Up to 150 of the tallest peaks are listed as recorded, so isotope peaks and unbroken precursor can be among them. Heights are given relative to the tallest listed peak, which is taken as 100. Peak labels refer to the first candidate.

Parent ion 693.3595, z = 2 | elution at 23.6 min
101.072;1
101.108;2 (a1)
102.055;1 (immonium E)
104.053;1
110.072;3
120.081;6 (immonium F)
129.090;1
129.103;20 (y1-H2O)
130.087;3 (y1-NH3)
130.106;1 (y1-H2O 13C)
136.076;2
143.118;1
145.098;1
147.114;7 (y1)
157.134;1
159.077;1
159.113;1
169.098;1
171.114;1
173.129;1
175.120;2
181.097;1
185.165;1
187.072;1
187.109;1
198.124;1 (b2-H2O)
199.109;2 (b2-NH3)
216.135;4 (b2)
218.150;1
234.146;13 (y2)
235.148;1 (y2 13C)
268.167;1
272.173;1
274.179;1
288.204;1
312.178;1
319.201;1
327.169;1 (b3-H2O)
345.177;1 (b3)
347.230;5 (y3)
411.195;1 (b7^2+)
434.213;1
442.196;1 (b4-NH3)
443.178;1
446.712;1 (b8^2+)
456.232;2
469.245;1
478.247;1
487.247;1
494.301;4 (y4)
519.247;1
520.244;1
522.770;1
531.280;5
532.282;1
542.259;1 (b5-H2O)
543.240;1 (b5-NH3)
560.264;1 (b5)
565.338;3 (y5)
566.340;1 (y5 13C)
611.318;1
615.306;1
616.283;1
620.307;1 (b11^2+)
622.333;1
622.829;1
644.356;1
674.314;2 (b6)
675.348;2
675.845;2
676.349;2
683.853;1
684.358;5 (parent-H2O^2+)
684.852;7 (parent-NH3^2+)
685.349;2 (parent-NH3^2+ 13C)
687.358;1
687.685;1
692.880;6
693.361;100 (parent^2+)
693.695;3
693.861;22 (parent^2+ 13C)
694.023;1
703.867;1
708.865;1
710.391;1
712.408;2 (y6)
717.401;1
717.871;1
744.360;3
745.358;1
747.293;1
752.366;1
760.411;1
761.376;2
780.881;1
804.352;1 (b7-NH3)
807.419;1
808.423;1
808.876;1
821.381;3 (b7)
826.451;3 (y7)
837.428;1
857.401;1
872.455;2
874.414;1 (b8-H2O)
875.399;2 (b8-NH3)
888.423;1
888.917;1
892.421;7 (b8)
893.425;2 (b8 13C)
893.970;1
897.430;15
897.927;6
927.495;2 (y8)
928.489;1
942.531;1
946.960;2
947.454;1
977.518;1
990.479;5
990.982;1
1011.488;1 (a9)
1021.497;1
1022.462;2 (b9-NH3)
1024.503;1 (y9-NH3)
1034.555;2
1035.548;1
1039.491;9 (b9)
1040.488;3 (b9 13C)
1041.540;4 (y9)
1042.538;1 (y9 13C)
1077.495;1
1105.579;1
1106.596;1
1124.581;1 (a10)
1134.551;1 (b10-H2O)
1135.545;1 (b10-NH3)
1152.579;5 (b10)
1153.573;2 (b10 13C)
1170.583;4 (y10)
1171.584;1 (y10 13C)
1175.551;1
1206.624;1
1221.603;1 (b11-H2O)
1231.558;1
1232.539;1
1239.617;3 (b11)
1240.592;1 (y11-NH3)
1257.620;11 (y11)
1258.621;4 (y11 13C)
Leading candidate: KSENTNFAFLSK
Reliability: 0.99
Modified residues: none; Calculated monoisotopic mass: 1384.6987 Da; Precursor mass error: +4.2 ppm; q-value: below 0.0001; Protein's organism: Nitratidesulfovibrio vulgaris; Observed mass: 1384.704 Da; Stretches of unproven order: none

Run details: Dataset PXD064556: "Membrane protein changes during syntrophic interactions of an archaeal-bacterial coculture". Species in the dataset: Nitratidesulfovibrio vulgaris str. Hildenborough and Methanococcus maripaludis S2. Sample conditions: material: whole cells; medium: CCMA medium, anaerobic, 37 °C; time: stationary phase. Proteolysis was carried out with trypsin. The fragmentation method was HCD, and the measurements were made on Orbitrap Exploris 480.